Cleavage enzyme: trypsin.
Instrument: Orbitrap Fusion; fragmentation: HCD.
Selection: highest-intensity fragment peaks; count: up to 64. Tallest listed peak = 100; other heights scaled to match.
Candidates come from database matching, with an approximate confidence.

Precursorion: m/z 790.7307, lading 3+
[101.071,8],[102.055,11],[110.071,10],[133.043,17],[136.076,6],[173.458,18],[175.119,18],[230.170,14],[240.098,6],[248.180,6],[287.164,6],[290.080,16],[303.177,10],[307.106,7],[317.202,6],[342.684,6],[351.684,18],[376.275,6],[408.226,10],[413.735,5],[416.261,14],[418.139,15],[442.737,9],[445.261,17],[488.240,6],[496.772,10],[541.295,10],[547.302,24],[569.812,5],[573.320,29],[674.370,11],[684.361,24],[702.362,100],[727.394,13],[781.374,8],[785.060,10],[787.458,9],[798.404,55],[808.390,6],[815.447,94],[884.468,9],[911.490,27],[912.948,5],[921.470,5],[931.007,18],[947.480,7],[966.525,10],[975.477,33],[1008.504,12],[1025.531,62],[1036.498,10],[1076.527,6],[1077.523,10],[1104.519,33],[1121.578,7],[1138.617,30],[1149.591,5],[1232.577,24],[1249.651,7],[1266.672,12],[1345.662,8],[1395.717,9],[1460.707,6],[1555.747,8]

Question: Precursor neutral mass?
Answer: A neutral mass of 2369.170 Da follows from (m/z − 1.00728) × 3.

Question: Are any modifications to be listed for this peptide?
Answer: Yes, namely a TMT 6/10/11-plex tag on the N-terminus and carbamidomethylation on C6.

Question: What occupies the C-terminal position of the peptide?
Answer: The residue is arginine (R).

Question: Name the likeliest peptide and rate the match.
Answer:
1. (tmt)-SQQEIC(cam)EQLNINHMIQR (confidence 99%)

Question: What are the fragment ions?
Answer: 175.119 y1, 303.177 y2, 416.261 y3, 547.302 y4, 684.361 y5, 342.684 y5 2+, 798.404 y6, 911.490 y7, 1025.531 y8, 1138.617 y9, 569.812 y9 2+, 1266.672 y10, 1395.717 y11, 1555.747 y12, 317.202 b1, 445.261 b2, 573.320 b3, 702.362 b4, 815.447 b5, 975.477 b6, 1104.519 b7, 1232.577 b8, 1345.662 b9, 781.374 y6-NH3, 1008.504 y8-NH3, 1121.578 y9-NH3, 1249.651 y10-NH3, 674.370 a4, 947.480 a6, 1076.527 a7, 785.060 precursor-NH3 3+, 290.080 C(cam)E internal, 418.139 C(cam)EQ internal, 101.071 immonium Q, 102.055 immonium E, 110.071 immonium H, 133.043 immonium C(cam), 230.170 cleaved tag